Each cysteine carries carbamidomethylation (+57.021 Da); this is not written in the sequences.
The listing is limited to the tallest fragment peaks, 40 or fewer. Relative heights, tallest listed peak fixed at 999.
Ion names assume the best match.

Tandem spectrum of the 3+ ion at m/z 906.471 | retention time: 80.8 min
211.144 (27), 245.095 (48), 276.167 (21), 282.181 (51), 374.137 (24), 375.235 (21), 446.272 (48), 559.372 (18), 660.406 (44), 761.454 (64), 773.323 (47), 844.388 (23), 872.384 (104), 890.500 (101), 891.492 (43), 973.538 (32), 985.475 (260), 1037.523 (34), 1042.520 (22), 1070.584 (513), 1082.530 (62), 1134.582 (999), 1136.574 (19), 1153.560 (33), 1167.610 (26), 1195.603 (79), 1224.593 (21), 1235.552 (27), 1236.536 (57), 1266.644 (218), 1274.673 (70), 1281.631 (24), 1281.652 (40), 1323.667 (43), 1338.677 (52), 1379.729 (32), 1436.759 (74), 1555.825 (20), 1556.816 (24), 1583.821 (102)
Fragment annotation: 1134.582 [y(10)], 1070.584 [y(10)-CH4SO], 985.475 [b(9)], 1266.644 [b(12)], 872.384 [b(8)], 1583.821 [b(15)], 890.500 [y(8)], 1195.603 [b(11)], 1436.759 [b(14)], 1274.673 [y(12)-CH4SO], 761.454 [y(7)], 1082.530 [b(10)], 1338.677 [y(12)], 282.181 [internal-PLA], 446.272 [y(4)], 245.095 [internal-PM[+15.9949]], 773.323 [b(7)], 660.406 [y(6)], 1323.667 [y(24)²⁺], 1281.652 [y(11)], 1037.523 [y(9)], 973.538 [y(9)-CH4SO], 1379.729 [b(13)], 211.144 [internal-LP], 1167.610 [a(11)], 1556.816 [a(15) M+1], 374.137 [internal-PM[+15.9949]E], 375.235 [y(3)], 276.167 [y(2)], 1555.825 [a(15)], 1136.574 [b(21)²⁺]
Peptide: ATENYGHVLPLALGFPM[+15.9949]ETTIAVTR
Confidence: secure, 99%
Modifications: oxidation on M17; Theoretical neutral mass: 2716.3894 Da; Explained intensity: 93%; Backbone bonds with an ion: 17 of 24; Protein's organism: Sordaria macrospora; Precursor neutral mass: 2716.391 Da; Order taken from the database: T2-H7, T20-I21, T24-R25

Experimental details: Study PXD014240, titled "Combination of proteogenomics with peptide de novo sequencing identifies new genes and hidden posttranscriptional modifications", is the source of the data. Origin (species): Sordaria macrospora. Digestion of the proteins employed trypsin.